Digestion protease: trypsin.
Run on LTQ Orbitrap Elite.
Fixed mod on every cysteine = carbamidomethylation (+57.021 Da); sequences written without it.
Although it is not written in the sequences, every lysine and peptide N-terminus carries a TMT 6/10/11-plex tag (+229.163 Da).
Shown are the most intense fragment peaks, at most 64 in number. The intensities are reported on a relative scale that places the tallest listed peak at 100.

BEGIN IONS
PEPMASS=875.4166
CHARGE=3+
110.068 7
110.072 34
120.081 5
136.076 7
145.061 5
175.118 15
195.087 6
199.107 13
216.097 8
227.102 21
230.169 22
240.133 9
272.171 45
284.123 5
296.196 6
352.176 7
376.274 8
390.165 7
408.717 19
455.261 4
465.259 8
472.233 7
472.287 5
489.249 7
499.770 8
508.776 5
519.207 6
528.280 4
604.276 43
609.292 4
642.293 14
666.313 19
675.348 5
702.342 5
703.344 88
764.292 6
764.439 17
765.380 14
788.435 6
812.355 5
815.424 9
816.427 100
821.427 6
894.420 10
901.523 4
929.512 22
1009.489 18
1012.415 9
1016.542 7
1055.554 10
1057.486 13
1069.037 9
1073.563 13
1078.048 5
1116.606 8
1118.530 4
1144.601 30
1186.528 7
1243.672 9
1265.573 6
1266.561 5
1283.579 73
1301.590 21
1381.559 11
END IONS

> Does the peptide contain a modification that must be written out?
Yes. Modification(s): phosphorylation on S20.

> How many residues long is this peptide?
Residue count: 22.

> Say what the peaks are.
imm(H) at 110.072; imm(Y) at 136.076; SG internal at 145.061; y1 at 175.118; GH internal at 195.087; PE-CO internal at 199.107; SGA internal at 216.097; PE internal at 227.102; cleaved tag at 230.169; y2 at 272.171; PEY internal at 390.165; y4-H3PO4 at 472.233; b3 at 489.249; PEYE internal at 519.207; b4 at 604.276; y5-H3PO4 at 609.292; y11-H3PO4 2+ at 642.293; y6-H3PO4 at 666.313; a5 at 675.348; b5 at 703.344; y6 at 764.292; y7-H3PO4 at 765.380; a6 at 788.435; b6 at 816.427; y8-H3PO4 at 894.420; b7 at 929.512; b8 at 1016.542; b9-H2O at 1055.554; y9-H3PO4 at 1057.486; b9 at 1073.563; a10 at 1116.606; b10 at 1144.601; y10-H3PO4 at 1186.528; b11 at 1243.672; y11-H3PO4 at 1283.579; y11 at 1381.559

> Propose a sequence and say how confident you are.
GSDDVLLSGAVPEYEVGHMS(ph)PR (prob. 0.99)

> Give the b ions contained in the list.
b3, b4, b5, b6, b7, b8, b9, b10 and b11.

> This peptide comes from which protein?
Biorientation of chromosomes in cell division 1-like 1 (Bod1l1, M0RC54), residues 1989 to 2010.

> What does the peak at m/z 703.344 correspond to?
The ion b5 gives the peak at m/z 703.344; it corresponds to the first 5 residues (GSDDV), charge 1+.

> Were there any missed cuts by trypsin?
No missed cleavages.